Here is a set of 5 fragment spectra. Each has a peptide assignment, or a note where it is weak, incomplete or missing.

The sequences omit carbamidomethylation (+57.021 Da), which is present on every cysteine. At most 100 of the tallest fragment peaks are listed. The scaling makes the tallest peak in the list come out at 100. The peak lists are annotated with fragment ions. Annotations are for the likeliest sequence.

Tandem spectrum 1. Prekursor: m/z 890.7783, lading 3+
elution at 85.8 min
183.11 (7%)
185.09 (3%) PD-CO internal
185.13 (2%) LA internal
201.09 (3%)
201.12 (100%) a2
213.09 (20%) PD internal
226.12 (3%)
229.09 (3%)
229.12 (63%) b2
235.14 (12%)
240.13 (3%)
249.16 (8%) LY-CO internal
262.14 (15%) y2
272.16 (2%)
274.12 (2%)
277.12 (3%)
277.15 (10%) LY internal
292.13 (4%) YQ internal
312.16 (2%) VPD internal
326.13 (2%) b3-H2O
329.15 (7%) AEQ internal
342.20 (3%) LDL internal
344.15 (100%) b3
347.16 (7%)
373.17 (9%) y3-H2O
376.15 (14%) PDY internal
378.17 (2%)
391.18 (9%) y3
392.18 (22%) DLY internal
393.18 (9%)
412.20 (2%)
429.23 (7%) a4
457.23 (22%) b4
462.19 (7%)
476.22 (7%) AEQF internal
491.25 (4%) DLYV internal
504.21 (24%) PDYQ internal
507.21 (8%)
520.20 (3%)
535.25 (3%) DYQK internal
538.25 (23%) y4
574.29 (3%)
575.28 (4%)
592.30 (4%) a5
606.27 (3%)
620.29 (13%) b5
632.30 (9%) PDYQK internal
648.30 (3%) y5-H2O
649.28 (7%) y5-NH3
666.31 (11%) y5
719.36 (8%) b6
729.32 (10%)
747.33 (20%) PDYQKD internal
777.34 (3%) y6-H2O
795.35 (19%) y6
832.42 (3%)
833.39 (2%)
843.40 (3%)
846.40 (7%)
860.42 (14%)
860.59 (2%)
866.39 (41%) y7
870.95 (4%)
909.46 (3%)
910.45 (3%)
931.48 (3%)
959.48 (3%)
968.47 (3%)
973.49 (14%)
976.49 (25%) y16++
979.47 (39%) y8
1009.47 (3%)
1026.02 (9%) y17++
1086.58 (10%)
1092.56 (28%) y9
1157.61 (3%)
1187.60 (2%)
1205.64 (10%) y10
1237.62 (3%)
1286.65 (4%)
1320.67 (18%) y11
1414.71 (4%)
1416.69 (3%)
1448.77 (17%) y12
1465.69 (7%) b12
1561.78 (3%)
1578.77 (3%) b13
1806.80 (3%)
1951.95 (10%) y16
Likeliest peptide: DLDLYVPDYQKDIILAEQFEDK
Reliability: 0.75
Alternatives: n/a

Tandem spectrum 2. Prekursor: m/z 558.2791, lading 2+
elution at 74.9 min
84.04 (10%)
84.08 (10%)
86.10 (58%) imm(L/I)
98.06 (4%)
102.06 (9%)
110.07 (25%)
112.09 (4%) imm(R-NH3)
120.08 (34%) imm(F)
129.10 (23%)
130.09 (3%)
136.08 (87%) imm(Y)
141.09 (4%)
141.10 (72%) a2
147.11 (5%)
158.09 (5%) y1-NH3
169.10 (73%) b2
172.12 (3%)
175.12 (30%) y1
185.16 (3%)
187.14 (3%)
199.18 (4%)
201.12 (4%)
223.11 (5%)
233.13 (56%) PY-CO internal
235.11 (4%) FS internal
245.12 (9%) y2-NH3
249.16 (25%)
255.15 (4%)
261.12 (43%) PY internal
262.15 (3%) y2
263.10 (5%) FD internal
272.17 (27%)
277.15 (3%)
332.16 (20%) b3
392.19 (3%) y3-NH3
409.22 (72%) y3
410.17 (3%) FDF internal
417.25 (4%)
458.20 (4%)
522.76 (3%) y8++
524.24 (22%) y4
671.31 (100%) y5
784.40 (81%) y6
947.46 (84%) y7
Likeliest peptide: APYIFDFSR
Reliability: 0.75
Alternatives: n/a

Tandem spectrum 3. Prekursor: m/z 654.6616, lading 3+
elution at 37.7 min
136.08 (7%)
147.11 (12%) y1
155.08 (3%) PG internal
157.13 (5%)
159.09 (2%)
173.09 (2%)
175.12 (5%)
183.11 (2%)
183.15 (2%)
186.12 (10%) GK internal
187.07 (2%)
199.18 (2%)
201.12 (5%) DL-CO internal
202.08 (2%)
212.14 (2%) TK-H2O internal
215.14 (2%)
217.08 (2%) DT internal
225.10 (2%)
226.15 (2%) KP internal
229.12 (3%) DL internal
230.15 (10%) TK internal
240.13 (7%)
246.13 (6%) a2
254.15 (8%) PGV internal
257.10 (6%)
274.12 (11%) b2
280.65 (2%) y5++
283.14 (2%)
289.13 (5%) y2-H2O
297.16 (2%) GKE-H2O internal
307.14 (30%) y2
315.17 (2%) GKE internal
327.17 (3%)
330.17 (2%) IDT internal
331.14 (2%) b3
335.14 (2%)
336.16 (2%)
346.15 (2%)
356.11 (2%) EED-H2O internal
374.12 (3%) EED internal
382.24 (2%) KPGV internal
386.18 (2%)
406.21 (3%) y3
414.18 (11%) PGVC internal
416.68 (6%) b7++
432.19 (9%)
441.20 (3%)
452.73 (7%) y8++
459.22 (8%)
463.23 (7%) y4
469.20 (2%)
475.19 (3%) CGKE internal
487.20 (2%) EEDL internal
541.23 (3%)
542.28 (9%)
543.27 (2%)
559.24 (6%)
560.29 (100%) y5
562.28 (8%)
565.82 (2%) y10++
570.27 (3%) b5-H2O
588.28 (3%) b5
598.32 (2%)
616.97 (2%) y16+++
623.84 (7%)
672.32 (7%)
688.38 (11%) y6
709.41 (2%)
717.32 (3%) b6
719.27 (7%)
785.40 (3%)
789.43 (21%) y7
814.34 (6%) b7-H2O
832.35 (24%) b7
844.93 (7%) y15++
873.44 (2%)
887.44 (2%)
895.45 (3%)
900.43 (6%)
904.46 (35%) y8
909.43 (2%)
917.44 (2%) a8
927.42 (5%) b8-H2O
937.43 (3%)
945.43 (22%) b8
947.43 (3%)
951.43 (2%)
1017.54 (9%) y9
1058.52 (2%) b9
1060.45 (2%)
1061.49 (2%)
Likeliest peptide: LCGKEEDLIDTKPGVCK
Reliability: 0.75
Alternatives: n/a

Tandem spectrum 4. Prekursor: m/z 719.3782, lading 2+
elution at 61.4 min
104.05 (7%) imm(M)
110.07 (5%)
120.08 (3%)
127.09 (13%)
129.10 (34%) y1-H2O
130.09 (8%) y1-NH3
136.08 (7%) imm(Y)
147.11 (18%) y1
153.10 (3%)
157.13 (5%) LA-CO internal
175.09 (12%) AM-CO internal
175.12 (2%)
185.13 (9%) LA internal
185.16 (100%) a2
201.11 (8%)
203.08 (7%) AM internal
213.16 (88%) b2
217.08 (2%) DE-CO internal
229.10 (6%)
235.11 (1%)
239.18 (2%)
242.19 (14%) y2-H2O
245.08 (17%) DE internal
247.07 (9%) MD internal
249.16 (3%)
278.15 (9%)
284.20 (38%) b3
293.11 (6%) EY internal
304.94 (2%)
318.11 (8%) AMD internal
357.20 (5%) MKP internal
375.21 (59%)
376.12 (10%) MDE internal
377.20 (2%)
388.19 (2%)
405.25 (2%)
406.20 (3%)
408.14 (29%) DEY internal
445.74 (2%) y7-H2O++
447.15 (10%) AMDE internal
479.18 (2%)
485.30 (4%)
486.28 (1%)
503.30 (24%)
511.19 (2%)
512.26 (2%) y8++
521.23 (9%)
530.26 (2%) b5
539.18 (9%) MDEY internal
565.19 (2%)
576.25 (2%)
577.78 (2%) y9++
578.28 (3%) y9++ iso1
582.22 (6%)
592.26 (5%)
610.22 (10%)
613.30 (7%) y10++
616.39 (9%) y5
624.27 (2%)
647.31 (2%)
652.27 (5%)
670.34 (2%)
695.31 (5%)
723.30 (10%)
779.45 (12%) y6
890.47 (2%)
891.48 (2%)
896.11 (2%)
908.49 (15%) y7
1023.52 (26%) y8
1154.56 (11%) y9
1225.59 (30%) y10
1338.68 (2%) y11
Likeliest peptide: VLAMDEYMKPIK
Reliability: 0.75
Alternatives: n/a

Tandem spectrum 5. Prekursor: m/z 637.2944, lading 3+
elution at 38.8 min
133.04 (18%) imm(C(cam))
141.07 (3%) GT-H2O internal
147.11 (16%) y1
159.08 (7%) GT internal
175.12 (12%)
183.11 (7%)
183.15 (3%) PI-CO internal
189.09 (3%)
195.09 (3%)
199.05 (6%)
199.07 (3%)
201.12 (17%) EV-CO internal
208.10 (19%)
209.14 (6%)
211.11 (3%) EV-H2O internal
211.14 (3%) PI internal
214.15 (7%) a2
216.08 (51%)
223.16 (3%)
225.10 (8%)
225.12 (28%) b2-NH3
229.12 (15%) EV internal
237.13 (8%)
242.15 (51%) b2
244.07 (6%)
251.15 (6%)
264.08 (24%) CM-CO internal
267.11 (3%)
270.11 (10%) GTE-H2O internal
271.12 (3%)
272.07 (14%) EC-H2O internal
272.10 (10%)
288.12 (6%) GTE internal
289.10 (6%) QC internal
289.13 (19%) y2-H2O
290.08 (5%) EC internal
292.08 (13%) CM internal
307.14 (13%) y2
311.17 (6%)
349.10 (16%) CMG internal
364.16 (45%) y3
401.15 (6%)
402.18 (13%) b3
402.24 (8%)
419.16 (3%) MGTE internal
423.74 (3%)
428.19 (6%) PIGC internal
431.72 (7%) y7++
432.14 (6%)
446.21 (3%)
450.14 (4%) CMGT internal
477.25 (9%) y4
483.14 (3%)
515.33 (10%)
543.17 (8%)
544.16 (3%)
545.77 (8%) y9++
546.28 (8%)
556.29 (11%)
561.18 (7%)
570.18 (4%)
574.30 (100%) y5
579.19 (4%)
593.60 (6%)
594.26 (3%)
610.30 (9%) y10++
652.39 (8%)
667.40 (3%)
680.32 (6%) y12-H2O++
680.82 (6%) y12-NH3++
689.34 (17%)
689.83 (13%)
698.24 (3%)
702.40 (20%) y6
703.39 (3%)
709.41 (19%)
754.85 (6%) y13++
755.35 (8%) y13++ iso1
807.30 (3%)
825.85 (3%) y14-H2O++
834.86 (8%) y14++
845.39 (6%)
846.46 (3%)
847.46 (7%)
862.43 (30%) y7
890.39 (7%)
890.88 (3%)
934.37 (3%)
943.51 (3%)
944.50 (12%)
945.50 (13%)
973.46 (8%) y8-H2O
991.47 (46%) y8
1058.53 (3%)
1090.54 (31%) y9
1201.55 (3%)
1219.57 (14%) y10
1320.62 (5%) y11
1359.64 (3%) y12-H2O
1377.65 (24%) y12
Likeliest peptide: LQCMGTEVECKPIGCK
Reliability: 0.75
Alternatives: n/a

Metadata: The sample derives from Dreissena polymorpha. The protease used was trypsin. Note that the instrument was Q Exactive HF.